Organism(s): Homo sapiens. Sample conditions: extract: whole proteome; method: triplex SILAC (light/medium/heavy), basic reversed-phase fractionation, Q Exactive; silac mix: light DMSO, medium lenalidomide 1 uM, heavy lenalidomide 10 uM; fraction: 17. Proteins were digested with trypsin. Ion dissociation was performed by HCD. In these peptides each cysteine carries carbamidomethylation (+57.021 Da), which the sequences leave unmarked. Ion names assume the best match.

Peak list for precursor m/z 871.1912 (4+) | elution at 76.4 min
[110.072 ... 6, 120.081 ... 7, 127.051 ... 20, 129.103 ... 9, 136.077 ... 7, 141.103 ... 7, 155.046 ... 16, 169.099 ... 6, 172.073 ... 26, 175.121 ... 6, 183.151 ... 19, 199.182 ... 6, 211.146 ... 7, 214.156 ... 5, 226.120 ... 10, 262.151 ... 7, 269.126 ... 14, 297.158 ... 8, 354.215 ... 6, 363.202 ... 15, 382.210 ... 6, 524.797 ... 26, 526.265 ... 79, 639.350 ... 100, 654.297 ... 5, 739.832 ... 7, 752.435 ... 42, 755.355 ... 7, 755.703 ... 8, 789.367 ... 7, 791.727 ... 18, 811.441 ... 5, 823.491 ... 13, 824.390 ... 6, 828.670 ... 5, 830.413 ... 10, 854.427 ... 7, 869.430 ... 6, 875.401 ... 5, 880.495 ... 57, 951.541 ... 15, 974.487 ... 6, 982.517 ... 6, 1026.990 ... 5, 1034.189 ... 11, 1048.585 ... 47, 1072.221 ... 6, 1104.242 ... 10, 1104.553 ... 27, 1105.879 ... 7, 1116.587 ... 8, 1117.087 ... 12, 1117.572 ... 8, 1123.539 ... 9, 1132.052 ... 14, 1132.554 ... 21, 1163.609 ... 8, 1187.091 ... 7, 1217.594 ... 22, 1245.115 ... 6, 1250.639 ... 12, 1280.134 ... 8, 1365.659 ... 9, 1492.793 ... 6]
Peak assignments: y1 +R = 175.121, y2 +S = 262.151, y3 +T = 363.202, y4 +Y = 526.265, y5 +I = 639.350, y6 +I = 752.435, y8 +GA = 880.495, y9 +A = 951.541, y10 +P = 1048.585, y10++ = 524.797, y11 +D = 1163.609, y12 +S = 1250.639, y22++ = 1116.587, y30+++ = 1034.189, b2 +GN = 172.073, b3 +P = 269.126, b4 +I = 382.210, b13++ = 654.297, b15++ +GN = 739.832, b24++ = 1217.594, b28++ = 1365.659, b2-NH3 = 155.046, a4 = 354.215, int PA-CO = 141.103, int PA = 169.099, int PI-CO = 183.151, int PI = 211.146, int PAG = 226.120, int PAGA = 297.158, immonium H = 110.072, immonium Y = 136.077, y22++ isotope = 1117.087
Leading candidate: GNPICSLHDQGAGGNGNVLKELSDPAGAIIYTSR, almost certain
Chemical formula: C147H237N45O51S
Calculated monoisotopic mass: 3480.7056 Da
Intensity explained: 68%
Organism: Homo sapiens
Precursor neutral mass: 3480.736 Da
Residues the ladder does not order: G1-N2, C5-A12, G14-N15, G16-L22, G27-A28